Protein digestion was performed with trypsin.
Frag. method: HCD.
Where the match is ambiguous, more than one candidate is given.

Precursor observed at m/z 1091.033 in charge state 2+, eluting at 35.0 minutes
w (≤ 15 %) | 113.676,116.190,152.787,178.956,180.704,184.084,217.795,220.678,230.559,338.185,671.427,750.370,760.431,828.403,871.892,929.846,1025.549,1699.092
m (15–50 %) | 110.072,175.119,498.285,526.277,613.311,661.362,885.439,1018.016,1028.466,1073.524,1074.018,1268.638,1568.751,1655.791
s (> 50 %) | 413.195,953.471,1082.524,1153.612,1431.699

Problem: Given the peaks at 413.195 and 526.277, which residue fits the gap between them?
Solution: The step is 113.082; leucine or isoleucine (L/I) has residue mass 113.084 and matches it.

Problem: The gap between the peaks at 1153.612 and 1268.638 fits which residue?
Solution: The spacing comes out at 115.026. That corresponds to aspartate (D), residue mass 115.027.

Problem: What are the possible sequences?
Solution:
#1 FQHLSHYDQHQVTAQVSR: 0.99

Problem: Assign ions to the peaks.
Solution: immonium H at 110.072, y1 at 175.119, int. HLS at 338.185, b3 at 413.195, a4 at 498.285, b4 at 526.277, b5 at 613.311, y6 at 661.362, b6 at 750.370, y7 at 760.431, y14^2 at 828.403, y16^2 at 953.471, y9 at 1025.549, b8 at 1028.466, parent-NH3^2 at 1082.524, y10 at 1153.612, y11 at 1268.638, y12 at 1431.699, y13 at 1568.751, y14 at 1655.791

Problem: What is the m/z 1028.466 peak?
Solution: The signal at m/z 1028.466 is annotated b8: the first 8 residues (FQHLSHYD), charge 1+.

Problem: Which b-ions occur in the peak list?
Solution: b3, b4, b5, b6 and b8.

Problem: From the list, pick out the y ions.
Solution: y1, y6, y7, y9, y10, y11, y12, y13, y14 and y16.

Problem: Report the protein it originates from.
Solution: Mediator of RNA polymerase II transcription subunit 12 (MED12, Q93074), residues 833 to 850.